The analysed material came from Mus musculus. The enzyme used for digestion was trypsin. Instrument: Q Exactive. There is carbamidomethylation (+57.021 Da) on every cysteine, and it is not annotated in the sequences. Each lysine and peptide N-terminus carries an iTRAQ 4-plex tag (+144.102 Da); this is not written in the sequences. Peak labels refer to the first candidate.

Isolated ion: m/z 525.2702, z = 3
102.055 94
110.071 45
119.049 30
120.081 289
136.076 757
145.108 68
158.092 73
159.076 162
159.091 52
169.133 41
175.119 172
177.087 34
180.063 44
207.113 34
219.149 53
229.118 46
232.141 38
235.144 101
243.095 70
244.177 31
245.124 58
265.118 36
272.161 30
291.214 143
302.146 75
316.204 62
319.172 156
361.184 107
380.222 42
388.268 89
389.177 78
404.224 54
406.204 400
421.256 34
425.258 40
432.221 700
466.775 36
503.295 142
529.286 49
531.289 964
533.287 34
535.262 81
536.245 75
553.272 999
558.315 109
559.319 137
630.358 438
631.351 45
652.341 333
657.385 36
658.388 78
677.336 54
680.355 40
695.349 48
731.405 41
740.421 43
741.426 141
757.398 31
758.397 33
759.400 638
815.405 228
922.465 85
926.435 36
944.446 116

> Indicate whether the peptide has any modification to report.
No, none to report.

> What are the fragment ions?
y1 +R at 175.119; y3 +GS at 319.172; y4 +S at 406.204; y5 +F at 553.272; y6 +V at 652.341; y7 +Y at 815.405; y8 +E at 944.446; b1 +S at 232.141; b2 +E at 361.184; b3 +A at 432.221; b4 +V at 531.289; b5 +V at 630.358; b6 +E at 759.400; b7 +Y at 922.465; y1-NH3 at 158.092; y2-NH3 at 245.124; y3-NH3 at 302.146; y4-NH3 at 389.177; y5-H2O at 535.262; y5-NH3 at 536.245; y8-H2O at 926.435; a3 at 404.224; a4 at 503.295; a6 at 731.405; internal VE at 229.118; imm E at 102.055; imm F at 120.081; imm Y at 136.076; intact tag at 145.108

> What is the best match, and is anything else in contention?
SEAVVEYVFSGSR (confident, 99%)

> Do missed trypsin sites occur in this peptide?
None were missed.

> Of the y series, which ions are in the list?
y1, y3, y4, y5, y6, y7 and y8.

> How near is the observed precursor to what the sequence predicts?
Theoretical m/z 525.2708; mass error -1.1 ppm.

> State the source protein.
Staphylococcal nuclease domain-containing protein 1 (Snd1, Q78PY7), residues 527 to 539.